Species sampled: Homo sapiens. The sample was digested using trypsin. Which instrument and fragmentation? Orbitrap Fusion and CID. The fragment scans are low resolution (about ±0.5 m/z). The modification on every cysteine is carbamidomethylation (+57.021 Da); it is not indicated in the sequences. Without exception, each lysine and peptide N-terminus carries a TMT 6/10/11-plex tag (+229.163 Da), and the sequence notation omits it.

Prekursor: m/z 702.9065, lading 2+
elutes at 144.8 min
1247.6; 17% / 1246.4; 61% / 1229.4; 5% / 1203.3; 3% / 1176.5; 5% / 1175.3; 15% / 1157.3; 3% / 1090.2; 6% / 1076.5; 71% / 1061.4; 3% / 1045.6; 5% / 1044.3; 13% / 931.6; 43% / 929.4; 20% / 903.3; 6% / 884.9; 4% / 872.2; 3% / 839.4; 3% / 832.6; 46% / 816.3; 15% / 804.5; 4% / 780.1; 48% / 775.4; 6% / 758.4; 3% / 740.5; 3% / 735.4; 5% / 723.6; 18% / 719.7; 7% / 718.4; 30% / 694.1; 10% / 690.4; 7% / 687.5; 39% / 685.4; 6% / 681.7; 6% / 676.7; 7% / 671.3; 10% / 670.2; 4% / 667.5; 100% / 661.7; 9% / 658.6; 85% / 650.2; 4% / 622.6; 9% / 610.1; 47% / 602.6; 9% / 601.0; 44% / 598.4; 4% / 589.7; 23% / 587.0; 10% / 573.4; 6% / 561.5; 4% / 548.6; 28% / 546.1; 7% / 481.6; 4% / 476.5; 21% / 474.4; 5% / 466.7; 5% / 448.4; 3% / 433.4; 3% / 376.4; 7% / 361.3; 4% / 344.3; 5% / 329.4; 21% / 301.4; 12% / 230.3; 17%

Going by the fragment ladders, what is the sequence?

Precursor m/z = 702.9065, charge = 2+, neutral mass = 1403.798 Da.

y series (read from the C-terminus; start 19.018, water plus a proton):
y ion 361.3: +342.3 = a gap (could be R + W, in either order)
y ion 474.4: +113.1 = L/I
y ion 573.4: +99.0 = V
y ion 687.5: +114.1 = N
y ion 816.3: +128.8 = E
y ion 929.4: +113.1 = L/I
y ion 1076.5: +147.1 = F
Beyond the last y ion, up to the whole peptide (MH+): 328.3 = V with the terminal +229.16

b ladder, starting at 1.007 for a proton, read from the N-terminus:
b1 329.4: +328.4 = V with the terminal +229.16
b2 476.5: +147.1 = F
b3 589.7: +113.2 = L/I
b4 718.4: +128.7 = E
b5 832.6: +114.2 = N
b6 931.6: +99.0 = V

Putting the steps together: VFLENVL[gap 342.3]. This is not a full sequence. Any L could be I.

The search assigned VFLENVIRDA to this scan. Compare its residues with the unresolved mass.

- RDA: calculated 342.165, observed 342.3
The whole peptide comes to 1403.798 Da, against 1403.798 measured.

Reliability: high
Fragment annotation:
658.6: b9++
1076.5: y9
832.6: b5
601.0: b8++
931.6: b6
687.5: y6
718.4: b4
589.7: b3
329.4: b1
476.5: b2
929.4: y8
816.3: y7
301.4: a1
694.1: parent-H2O++
690.4: a4
573.4: y5
474.4: y4
804.5: a5
361.3: y3
561.5: a3
448.4: a2